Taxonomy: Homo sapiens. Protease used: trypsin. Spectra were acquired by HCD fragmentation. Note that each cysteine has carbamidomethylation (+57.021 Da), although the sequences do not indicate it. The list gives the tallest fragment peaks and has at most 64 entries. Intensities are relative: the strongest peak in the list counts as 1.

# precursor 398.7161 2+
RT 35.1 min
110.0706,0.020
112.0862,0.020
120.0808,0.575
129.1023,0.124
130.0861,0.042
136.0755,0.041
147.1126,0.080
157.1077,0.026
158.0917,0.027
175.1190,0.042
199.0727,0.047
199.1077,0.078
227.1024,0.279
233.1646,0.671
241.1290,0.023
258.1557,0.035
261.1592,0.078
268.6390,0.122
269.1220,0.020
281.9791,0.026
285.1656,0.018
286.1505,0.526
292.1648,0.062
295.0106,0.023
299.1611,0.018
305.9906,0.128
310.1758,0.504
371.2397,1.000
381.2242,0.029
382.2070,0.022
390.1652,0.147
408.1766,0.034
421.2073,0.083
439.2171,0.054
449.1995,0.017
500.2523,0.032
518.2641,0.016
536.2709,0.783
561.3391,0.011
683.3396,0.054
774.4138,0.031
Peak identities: 147.1126 (y1); 310.1758 (y2); 439.2171 (y3); 536.2709 (y4); 268.6390 (y4 2+); 683.3396 (y5); 261.1592 (b2); 129.1023 (y1-H2O); 130.0861 (y1-NH3); 292.1648 (y2-H2O); 421.2073 (y3-H2O); 518.2641 (y4-H2O); 233.1646 (a2); 199.1077 (PE-CO internal); 227.1024 (PE internal); 390.1652 (PEY internal); 120.0808 (imm. F); 136.0755 (imm. Y)
Likeliest peptide: LFPEYK
ID confidence: 70%
Runners-up: IFPEYK 30%
Leucine and isoleucine cannot be told apart here.